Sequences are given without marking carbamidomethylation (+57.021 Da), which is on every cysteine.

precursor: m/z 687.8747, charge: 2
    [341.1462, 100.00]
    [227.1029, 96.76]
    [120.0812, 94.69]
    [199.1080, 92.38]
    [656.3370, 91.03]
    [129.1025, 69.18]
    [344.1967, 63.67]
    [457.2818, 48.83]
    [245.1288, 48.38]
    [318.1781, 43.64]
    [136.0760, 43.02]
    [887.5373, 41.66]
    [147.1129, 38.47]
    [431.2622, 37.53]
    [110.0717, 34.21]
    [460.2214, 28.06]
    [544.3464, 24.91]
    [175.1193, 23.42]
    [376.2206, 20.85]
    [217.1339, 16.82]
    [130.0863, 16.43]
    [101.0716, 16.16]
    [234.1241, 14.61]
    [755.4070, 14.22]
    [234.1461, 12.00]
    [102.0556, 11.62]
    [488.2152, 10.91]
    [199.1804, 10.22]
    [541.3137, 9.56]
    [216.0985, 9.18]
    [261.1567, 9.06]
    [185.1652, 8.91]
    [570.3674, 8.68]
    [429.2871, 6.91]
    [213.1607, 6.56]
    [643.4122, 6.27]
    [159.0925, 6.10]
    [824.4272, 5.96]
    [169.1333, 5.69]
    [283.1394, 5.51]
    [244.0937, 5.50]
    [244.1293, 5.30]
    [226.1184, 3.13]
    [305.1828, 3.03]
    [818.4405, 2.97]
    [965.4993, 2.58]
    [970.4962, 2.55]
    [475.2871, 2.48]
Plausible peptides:
1. PENFPFVLIGNK (99%)
Formula: C66H99N15O17
Precursor error: +0.4 ppm
Intensity explained: 74%
Bonds covered: 9 of 11
Taxon: Arabidopsis thaliana
Neutral mass: 1373.735 Da
Peptide ends: one end was not made by the enzyme
Annotation:
102.0556,imm E
120.0812,imm F
129.1025,y1-H2O
130.0863,y1-NH3
147.1129,y1
185.1652,int. VL-CO
199.1080,a2
213.1607,int. VL
216.0985,int. EN-CO
217.1339,int. FP-CO
227.1029,b2
244.0937,int. EN
244.1293,y2-NH3
245.1288,int. FP
261.1567,y2
318.1781,y3
341.1462,b3
344.1967,int. PFV
431.2622,y4
457.2818,int. PFVL
460.2214,a4
488.2152,b4
544.3464,y5
570.3674,int. PFVLI
643.4122,y6
887.5373,y8

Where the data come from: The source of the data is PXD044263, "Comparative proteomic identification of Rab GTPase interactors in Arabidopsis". organism=Arabidopsis thaliana. The sample: strain: Col-0; material: roots; treatment: naphthyl acetic acid; dose: 5 µM; time: 3 days after treatment (17 days growth); medium: 0.3x Murashige and Skoog, 1% sucrose, liquid; extract: anti-GFP co-immunoprecipitation of crosslinked microsomes. The proteins had been digested by trypsin. Source instrument: Q Exactive.